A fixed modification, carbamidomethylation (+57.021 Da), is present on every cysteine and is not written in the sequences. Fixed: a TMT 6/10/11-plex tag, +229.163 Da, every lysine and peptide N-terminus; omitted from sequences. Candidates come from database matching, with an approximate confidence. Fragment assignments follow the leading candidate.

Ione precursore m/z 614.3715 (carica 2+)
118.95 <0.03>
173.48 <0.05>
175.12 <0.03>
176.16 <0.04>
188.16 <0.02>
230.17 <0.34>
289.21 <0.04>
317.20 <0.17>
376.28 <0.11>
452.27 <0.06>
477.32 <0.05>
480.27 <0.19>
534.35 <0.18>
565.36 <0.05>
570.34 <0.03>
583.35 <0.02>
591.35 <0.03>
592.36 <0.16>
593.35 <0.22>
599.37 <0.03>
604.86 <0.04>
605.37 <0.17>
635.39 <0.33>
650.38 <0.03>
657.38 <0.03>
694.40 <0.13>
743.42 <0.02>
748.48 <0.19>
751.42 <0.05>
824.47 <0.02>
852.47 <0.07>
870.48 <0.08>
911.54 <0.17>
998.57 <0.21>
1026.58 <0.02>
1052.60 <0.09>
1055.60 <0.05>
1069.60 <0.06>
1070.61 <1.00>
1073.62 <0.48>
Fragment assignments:
230.17 → intact tag
635.39 → y4
593.35 → b3
534.35 → y3
911.54 → y6
605.37 → precursor-H2O++
317.20 → b1
694.40 → b4
376.28 → y1
852.47 → b6
565.36 → a3
289.21 → a1
824.47 → a6
Proposed sequence: SLYTTGK, 40% or SYLTTGK, 20% or SLYTGTK, 15%

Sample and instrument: organism=Chlamydomonas reinhardtii. Sample conditions: material: extracellular vesicles from culture medium. Proteolysis was carried out with trypsin. Fragmentation: HCD; instrument: Orbitrap Fusion.